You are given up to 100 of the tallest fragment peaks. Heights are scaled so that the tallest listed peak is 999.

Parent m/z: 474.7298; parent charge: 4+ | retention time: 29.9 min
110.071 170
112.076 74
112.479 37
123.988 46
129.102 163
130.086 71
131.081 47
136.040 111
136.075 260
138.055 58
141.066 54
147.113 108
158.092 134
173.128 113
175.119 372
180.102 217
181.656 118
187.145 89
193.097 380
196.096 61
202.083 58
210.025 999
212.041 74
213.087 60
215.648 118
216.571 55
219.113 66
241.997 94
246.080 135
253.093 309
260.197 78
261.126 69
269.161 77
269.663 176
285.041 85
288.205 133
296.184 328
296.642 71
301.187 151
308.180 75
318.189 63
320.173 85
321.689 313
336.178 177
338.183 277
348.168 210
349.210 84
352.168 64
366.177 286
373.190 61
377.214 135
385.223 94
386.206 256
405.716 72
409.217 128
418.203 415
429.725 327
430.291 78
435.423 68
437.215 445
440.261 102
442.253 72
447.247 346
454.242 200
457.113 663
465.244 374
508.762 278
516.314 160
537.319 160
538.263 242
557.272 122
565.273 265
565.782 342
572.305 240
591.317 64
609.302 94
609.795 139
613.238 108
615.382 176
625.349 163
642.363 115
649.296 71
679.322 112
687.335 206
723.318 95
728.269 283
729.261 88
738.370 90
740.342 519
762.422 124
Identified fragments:
| m/z | ion |
|---|---|
| 175.119 | y1 |
| 430.291 | y3 |
| 215.648 | y3++ |
| 642.363 | y5 |
| 321.689 | y5++ |
| 386.206 | y6++ |
| 429.725 | y7++ |
| 465.244 | y8++ |
| 508.762 | y9++ |
| 565.782 | y10++ |
| 609.302 | y11++ |
| 253.093 | b2 |
| 366.177 | b3 |
| 437.215 | b4 |
| 219.113 | b4++ |
| 565.273 | b5 |
| 679.322 | b6 |
| 158.092 | y1-NH3 |
| 625.349 | y5-NH3 |
| 557.272 | y10-NH3++ |
| 348.168 | b3-H2O |
| 338.183 | a3 |
| 409.217 | a4 |
| 110.071 | imm H |
Sequences that fit:
1. HDLAQNSNSASEPDRVR (very strong)
Calculated mass: 1894.8882 Da | Precursor mass error: +1.0 ppm | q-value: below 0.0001 | Species: Mycobacterium tuberculosis

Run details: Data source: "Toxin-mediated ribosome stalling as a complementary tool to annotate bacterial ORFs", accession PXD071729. Derived from Mycobacterium tuberculosis H37Rv. Cultures induced with anhydrotetracycline 36 h, labelled with azidohomoalanine 12 h; newly synthesized proteins captured on alkyne click-chemistry resin, on-column trypsin digestion; label-free LC-MS/MS on Orbitrap Eclipse. Protease: trypsin. Instrument | Orbitrap Eclipse.